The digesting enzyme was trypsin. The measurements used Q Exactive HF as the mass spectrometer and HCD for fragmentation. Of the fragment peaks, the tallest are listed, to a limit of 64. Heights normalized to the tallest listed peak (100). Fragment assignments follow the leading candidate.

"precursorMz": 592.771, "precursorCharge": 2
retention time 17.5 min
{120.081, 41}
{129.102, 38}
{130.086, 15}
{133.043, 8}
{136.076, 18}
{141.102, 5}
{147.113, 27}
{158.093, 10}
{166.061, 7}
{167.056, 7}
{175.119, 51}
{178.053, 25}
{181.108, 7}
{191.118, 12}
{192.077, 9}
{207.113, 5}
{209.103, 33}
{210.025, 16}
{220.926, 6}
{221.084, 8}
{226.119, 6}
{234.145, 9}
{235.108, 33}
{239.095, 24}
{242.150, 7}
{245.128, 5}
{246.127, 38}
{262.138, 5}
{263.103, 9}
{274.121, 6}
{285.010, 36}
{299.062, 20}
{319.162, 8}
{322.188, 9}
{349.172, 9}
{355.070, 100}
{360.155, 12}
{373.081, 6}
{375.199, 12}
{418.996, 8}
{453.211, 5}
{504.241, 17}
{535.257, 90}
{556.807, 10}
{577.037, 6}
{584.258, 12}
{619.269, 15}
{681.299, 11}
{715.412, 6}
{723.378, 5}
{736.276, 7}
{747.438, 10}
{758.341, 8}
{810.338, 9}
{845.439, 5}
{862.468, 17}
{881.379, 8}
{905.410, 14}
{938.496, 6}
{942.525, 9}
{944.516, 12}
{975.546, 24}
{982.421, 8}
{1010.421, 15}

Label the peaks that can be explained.
y1 at 175.119; y3 at 375.199; y4 at 504.241; y5 at 619.269; y8++ at 535.257; b2 at 263.103; b5 at 681.299; b6 at 810.338; b7 at 881.379; b8 at 1010.421; y1-NH3 at 158.093; y6-NH3 at 758.341; y7-NH3 at 905.410; y7-NH3++ at 453.211; a2 at 235.108; a8 at 982.421; precursor-NH3++ at 584.258; immonium F at 120.081

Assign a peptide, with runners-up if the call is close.
DFFRDEAER
Est. probability: 99%

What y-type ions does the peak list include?
y1, y3, y4, y5 and y8.

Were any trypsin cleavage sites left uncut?
No cut occurred after R4, so the count is 1.

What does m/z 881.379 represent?
At m/z 881.379 the ion is b7, which denotes the first 7 residues (DFFRDEA), charge 1+.

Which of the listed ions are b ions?
b2, b5, b6, b7 and b8.